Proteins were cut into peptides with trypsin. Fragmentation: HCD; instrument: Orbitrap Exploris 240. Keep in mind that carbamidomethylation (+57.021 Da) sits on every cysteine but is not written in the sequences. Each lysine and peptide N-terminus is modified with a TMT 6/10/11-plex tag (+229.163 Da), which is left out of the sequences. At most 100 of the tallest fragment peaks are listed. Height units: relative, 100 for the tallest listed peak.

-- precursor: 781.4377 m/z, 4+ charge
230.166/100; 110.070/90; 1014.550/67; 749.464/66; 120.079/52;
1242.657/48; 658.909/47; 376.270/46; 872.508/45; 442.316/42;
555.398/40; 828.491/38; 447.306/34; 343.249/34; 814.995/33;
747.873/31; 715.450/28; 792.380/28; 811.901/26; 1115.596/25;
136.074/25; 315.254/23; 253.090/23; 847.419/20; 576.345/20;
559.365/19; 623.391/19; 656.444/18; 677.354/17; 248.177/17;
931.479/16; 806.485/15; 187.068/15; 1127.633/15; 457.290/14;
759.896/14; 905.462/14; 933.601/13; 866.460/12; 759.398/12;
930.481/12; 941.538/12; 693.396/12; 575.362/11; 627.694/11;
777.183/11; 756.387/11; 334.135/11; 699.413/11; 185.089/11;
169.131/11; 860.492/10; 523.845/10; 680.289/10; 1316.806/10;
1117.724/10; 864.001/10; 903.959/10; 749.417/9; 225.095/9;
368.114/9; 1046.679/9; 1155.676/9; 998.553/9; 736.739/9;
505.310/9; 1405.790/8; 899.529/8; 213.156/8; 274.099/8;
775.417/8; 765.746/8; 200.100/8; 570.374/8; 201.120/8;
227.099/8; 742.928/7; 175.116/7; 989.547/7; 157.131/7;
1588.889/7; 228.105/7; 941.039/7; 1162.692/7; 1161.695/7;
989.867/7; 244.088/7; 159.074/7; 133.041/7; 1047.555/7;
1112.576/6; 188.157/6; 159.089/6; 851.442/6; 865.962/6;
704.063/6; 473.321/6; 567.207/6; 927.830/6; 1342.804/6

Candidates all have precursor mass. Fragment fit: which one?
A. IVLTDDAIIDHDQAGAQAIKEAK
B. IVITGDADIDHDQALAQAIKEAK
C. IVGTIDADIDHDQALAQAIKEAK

Answer: B
Matched ions (b and y): 16 for A, 30 for B and 28 for C.

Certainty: very strong, 99%
Annotation: 110.07 is H immonium; 159.07 is TG internal; 187.07 is DA internal; 200.10 is QA internal; 213.16 is VI internal; 225.10 is DH-CO internal; 230.17 is cleaved tag; 244.09 is DQ internal; 253.09 is DH internal; 274.10 is TGD internal; 315.25 is a1; 343.25 is b1; 368.11 is DHD internal; 376.27 is y1; 442.32 is b2; 447.31 is y2; 523.85 is y5++; 555.40 is b3; 559.37 is y6++; 576.35 is y3; 623.39 is y7++; 627.69 is y13+++; 656.44 is b4; 658.91 is y8++; 715.45 is y9++; 747.87 is b12++; 765.75 is y17+++; 777.18 is prec-NH3++++; 806.49 is y11-NH3++; 811.90 is b13++; 815.00 is y11++; 828.49 is b6; 847.42 is b14++; 864.00 is y12-NH3++; 872.51 is y12++; 899.53 is b7; 903.96 is b15++; 930.48 is b16-H2O++; 933.60 is y4; 941.04 is y13++; 941.54 is y13++ isotope; 989.55 is y14-H2O++; 998.55 is y14++; 1014.55 is b8; 1046.68 is y5; 1117.72 is y6; 1127.63 is b9; 1242.66 is b10; 1316.81 is y8